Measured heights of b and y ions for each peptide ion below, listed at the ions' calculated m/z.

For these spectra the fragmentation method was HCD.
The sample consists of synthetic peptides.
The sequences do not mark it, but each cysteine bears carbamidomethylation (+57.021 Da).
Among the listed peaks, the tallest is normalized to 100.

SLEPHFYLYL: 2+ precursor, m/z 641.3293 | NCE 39
132.102 98 y1
201.123 61 b2
295.165 85 y2
330.166 14 b3
427.219 8 b4
564.278 69 b5
711.346 100 b6
874.409 97 b7
952.493 3 y7
987.493 37 b8

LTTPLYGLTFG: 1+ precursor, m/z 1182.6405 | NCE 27
215.139 2 b2
223.108 2 y2
316.187 3 b3
324.155 9 y3
413.239 7 b4
437.239 2 y4
494.261 2 y5
526.324 15 b5
689.387 24 b6
746.408 30 b7
770.408 2 y7
859.492 33 b8
867.461 100 y8
960.540 20 b9
968.509 19 y9
1107.609 9 b10

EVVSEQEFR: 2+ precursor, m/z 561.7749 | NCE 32
175.119 18 y1
229.118 27 b2
322.187 14 y2
328.187 2 b3
447.719 1 y7(2+)
451.230 8 y3
579.289 29 y4
708.331 25 y5
795.363 100 y6
894.432 63 y7

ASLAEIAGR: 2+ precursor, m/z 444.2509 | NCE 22
159.076 21 b2
175.119 2 y1
232.140 17 y2
272.160 32 b3
303.178 33 y3
308.674 3 y6(2+)
343.198 25 b4
365.216 53 y7(2+)
408.732 11 y8(2+)
416.262 48 y4
472.240 11 b5
545.304 86 y5
585.324 4 b6
616.341 100 y6
656.361 2 b7
729.425 24 y7
816.457 4 y8

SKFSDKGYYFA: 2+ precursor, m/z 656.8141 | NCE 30
216.134 100 b2
237.123 88 y2
363.203 30 b3
400.187 7 y3
450.235 7 b4
457.224 4 b8(2+)
538.756 26 b9(2+)
563.250 2 y4
565.262 14 b5
612.290 23 b10(2+)
613.298 14 y10(2+)
693.357 10 b6
748.366 8 y6
750.378 4 b7
863.393 7 y7
913.441 21 b8
950.425 27 y8
1076.505 52 b9
1097.494 61 y9
1223.573 4 b10

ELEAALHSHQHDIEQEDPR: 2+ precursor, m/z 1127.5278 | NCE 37
175.119 14 y1
243.134 2 b2
272.172 100 y2
372.177 2 b3
443.214 2 b4
514.251 3 b5
644.300 1 y5
764.394 2 b7
851.426 2 b8
886.427 2 y7
941.943 1 y16(2+)
988.485 2 b9
1116.543 2 b10

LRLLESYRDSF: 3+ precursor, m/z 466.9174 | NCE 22
166.086 33 y1
248.684 5 b4(2+)
253.118 5 y2
270.192 6 b2
313.205 29 b5(2+)
344.158 6 y5(2+)
356.721 10 b6(2+)
368.145 1 y3
383.277 18 b3
387.674 26 y6(2+)
452.196 2 y7(2+)
496.361 50 b4
516.303 8 b8(2+)
524.246 22 y4
573.817 17 b9(2+)
617.333 100 b10(2+)
625.403 35 b5
643.330 4 y10(2+)
687.310 29 y5
712.435 10 b6
774.342 68 y6
903.384 10 y7

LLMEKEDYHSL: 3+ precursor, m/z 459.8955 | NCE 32
110.071 55 imm(H)
132.102 19 y1
219.134 47 y2
227.175 37 b2
356.193 39 y3
446.214 45 y7(2+)
519.256 32 y4
576.255 100 y9(2+)
623.792 21 b10(2+)
632.798 42 y10(2+)
634.283 24 y5
763.326 41 y6
891.421 48 y7
1020.463 34 y8
1022.486 3 b8
1151.504 5 y9

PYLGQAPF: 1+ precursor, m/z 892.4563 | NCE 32
261.123 100 b2
263.139 95 y2
334.176 21 y3
374.207 51 b3
431.229 25 b4
462.235 7 y4
559.287 50 b5
630.325 74 b6
632.340 3 y6
727.377 5 b7

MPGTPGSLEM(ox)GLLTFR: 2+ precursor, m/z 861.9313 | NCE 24
387.170 77 b4
668.850 85 y12(2+)
719.374 8 y13(2+)
796.411 54 y15(2+)
982.503 8 y8
1336.693 100 y12
1494.762 8 y14

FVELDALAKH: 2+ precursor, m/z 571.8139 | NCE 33
156.077 72 y1
247.144 100 b2
284.172 29 y2
327.682 3 y6(2+)
355.209 28 y3
376.187 44 b3
448.745 11 y8(2+)
468.293 16 y4
498.280 15 y9(2+)
539.330 26 y5
604.298 4 b5
654.357 38 y6
675.335 3 b6
767.441 40 y7
896.484 84 y8
995.552 7 y9